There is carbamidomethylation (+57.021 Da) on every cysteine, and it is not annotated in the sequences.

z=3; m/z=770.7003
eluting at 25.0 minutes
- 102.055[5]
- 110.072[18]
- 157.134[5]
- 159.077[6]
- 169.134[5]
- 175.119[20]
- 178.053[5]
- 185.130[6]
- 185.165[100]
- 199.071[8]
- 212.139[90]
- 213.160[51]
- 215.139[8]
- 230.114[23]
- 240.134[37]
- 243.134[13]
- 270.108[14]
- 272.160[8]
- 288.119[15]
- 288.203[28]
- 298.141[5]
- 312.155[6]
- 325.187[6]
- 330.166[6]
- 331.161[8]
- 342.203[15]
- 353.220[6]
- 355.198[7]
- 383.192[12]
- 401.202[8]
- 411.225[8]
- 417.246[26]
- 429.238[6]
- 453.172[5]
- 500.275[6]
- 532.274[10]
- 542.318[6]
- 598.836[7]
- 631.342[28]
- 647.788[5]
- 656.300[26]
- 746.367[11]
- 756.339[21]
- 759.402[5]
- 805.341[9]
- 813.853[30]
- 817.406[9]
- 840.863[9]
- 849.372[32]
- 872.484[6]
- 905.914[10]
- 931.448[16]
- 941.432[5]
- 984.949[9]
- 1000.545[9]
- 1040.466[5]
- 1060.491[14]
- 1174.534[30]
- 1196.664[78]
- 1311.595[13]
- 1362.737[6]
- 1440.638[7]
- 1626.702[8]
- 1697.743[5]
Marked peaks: Imm-E (102.055), Imm-H (110.072), internal AI-CO (157.134), internal SA (159.077), y1 (175.119), internal AI (185.130), a2 (185.165), b2 (213.160), internal LE-CO (215.139), internal LE (243.134), internal ESA-H2O (270.108), internal SAI (272.160), internal ESA (288.119), y2 (288.203), internal LES-H2O (312.155), internal LES (330.166), b3 (342.203), internal LESA (401.202), b4-H2O (411.225), y3 (417.246), b4 (429.238), internal N[+0.9840]AEH (453.172), b5 (500.275), y4 (532.274), y5 (631.342), y11-NH3++ (647.788), y11++ (656.300), y6 (746.367), y13++ (756.339), y14-NH3++ (805.341), y14++ (813.853), y7 (817.406), y15-NH3++ (840.863), y15++ (849.372), y16++ (905.914), y8 (931.448), y17++ (941.432), y18++ (984.949), y19-H2O++ (1040.466), y9 (1060.491), y10 (1174.534), y11 (1311.595), y12 (1440.638), y14 (1626.702), y15 (1697.743)
Top hit: VLESAIAN[+0.9840]AEHNENADVDELR
Assignment confidence: confident
Intensity explained: 68%
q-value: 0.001
Protein: Large ribosomal subunit protein uL22 (rplV, A0A177NZE0)
Position in protein: 50-70

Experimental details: Organism: Methylomonas sp. Experimental condition: strain: DH-1; material: cells; medium: nitrate mineral salts medium with 20% methane. Peptides were generated by digestion with trypsin. The mass spectrometer used was Q Exactive Plus, with HCD as the fragmentation method.